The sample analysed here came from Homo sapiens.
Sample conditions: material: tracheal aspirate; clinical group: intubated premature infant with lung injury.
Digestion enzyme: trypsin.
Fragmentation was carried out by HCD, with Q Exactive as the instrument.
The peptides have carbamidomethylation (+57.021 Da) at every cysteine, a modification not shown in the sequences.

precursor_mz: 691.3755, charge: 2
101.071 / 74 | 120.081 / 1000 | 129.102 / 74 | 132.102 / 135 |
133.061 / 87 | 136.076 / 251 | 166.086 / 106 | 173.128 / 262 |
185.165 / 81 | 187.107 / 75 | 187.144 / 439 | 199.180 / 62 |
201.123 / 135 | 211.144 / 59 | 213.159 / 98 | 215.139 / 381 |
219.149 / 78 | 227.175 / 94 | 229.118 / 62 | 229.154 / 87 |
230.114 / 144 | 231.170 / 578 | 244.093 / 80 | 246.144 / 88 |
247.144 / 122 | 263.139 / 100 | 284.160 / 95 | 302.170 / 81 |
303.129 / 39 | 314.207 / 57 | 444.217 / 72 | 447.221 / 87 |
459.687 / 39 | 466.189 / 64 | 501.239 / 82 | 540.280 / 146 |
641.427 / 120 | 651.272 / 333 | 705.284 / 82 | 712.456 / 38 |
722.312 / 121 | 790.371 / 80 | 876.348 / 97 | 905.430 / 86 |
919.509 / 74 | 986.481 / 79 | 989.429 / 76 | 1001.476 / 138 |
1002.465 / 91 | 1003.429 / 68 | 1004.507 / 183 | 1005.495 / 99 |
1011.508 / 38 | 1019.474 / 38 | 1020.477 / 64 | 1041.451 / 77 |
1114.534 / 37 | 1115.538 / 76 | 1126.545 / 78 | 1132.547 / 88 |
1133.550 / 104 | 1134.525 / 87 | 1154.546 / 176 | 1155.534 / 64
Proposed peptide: TLSYPQTNVFVI (confidence 99%)
Intensity explained: 55%
Cleavages seen: 6 of 11
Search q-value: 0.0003
Protein match: Rho-related GTP-binding protein RhoG (RHOG, P84095)
Residues: 69-80
Organism: Homo sapiens
Measured neutral mass: 1380.736 Da
Specificity: one end was not made by the enzyme
Matched peaks:
101.071 / 74 (immonium Q) | 120.081 / 1000 (immonium F) | 129.102 / 74 (unknown) | 132.102 / 135 (y1) |
133.061 / 87 (unknown) | 136.076 / 251 (immonium Y) | 166.086 / 106 (unknown) | 173.128 / 262 (internal-LS-CO) |
185.165 / 81 (unknown) | 187.107 / 75 (unknown) | 187.144 / 439 (a2) | 199.180 / 62 (unknown) |
201.123 / 135 (internal-LS) | 211.144 / 59 (unknown) | 213.159 / 98 (y2-H2O) | 215.139 / 381 (b2) |
219.149 / 78 (internal-VF-CO) | 227.175 / 94 (unknown) | 229.118 / 62 (unknown) | 229.154 / 87 (unknown) |
230.114 / 144 (internal-QT) | 231.170 / 578 (y2) | 244.093 / 80 (unknown) | 246.144 / 88 (unknown) |
247.144 / 122 (internal-VF) | 263.139 / 100 (unknown) | 284.160 / 95 (b3-H2O) | 302.170 / 81 (b3) |
303.129 / 39 (unknown) | 314.207 / 57 (unknown) | 444.217 / 72 (unknown) | 447.221 / 87 (b4-H2O) |
459.687 / 39 (unknown) | 466.189 / 64 (unknown) | 501.239 / 82 (unknown) | 540.280 / 146 (internal-PQTNV) |
641.427 / 120 (unknown) | 651.272 / 333 (unknown) | 705.284 / 82 (unknown) | 712.456 / 38 (unknown) |
722.312 / 121 (unknown) | 790.371 / 80 (unknown) | 876.348 / 97 (unknown) | 905.430 / 86 (b8) |
919.509 / 74 (unknown) | 986.481 / 79 (unknown) | 989.429 / 76 (unknown) | 1001.476 / 138 (unknown) |
1002.465 / 91 (unknown) | 1003.429 / 68 (unknown) | 1004.507 / 183 (b9) | 1005.495 / 99 (unknown) |
1011.508 / 38 (unknown) | 1019.474 / 38 (unknown) | 1020.477 / 64 (unknown) | 1041.451 / 77 (unknown) |
1114.534 / 37 (unknown) | 1115.538 / 76 (unknown) | 1126.545 / 78 (unknown) | 1132.547 / 88 (unknown) |
1133.550 / 104 (b10-H2O) | 1134.525 / 87 (unknown) | 1154.546 / 176 (unknown) | 1155.534 / 64 (unknown)